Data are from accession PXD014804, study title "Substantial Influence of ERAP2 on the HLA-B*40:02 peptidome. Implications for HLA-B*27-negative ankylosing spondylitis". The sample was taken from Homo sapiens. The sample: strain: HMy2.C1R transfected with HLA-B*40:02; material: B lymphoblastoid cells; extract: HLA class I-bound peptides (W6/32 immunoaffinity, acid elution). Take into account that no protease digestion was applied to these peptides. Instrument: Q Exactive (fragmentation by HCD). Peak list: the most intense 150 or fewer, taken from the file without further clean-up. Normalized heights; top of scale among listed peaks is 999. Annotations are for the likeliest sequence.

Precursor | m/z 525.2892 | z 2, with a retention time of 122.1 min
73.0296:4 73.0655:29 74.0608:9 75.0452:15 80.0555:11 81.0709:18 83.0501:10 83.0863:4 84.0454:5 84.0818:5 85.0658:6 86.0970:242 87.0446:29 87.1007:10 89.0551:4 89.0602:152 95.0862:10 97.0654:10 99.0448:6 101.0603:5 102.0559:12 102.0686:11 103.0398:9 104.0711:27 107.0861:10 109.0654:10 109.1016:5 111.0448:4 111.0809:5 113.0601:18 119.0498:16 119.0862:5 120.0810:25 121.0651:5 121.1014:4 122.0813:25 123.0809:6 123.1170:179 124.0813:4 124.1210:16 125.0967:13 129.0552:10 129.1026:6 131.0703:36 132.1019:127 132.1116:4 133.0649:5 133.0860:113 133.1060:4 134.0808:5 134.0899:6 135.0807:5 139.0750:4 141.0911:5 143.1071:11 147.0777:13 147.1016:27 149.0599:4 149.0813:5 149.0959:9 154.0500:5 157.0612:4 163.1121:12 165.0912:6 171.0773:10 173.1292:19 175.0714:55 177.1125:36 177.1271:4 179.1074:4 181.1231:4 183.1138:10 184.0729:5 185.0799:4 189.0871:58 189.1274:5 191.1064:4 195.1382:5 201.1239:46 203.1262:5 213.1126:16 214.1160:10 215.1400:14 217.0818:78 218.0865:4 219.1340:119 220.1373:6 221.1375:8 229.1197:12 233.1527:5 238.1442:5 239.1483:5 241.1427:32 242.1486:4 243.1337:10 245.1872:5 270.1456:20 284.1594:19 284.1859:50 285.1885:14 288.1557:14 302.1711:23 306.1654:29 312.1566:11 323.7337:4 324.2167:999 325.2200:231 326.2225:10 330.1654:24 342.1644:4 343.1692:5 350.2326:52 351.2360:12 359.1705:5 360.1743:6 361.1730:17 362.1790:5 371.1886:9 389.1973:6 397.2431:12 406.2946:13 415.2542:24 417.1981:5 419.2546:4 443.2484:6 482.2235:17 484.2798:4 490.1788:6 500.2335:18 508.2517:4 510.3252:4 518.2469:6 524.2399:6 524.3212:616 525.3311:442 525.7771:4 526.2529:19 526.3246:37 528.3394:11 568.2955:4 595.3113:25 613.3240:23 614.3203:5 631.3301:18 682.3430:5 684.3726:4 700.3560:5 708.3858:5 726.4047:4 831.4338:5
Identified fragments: 132.10 = y1+ +L; 219.13 = y2+ +S; 306.17 = y3+ +S; 419.25 = y4+ +L; 217.08 = b2+ +SE; 330.17 = b3+ +L; 417.20 = b4+ +S; 518.25 = b5+ +T; 631.33 = b6+ +L; 201.12 = y2-H2O+; 288.16 = y3-H2O+; 312.16 = b3-H2O+; 500.23 = b5-H2O+; 613.32 = b6-H2O+; 726.40 = b7-H2O+; 189.09 = a2+; 302.17 = a3+; 415.25 = int. LSTL; 74.06 = T immonium; 84.05 = E-H2O immonium; 86.10 = L/I immonium; 102.06 = E immonium; 87.10 = L/I immonium isotope; 218.09 = b2+ isotope; 220.14 = y2+ isotope
Suggested sequence: SELSTLLSSL [99%]
Elemental formula: C45H80N10O18
Theoretical neutral mass: 1048.5652 Da
Matched intensity: 19%
Bonds covered: 8 of 9
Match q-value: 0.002
Protein match: Nucleoporin NUP188 (NUP188, Q5SRE5)
Position in protein: 1689-1698
Precursor neutral mass: 1048.564 Da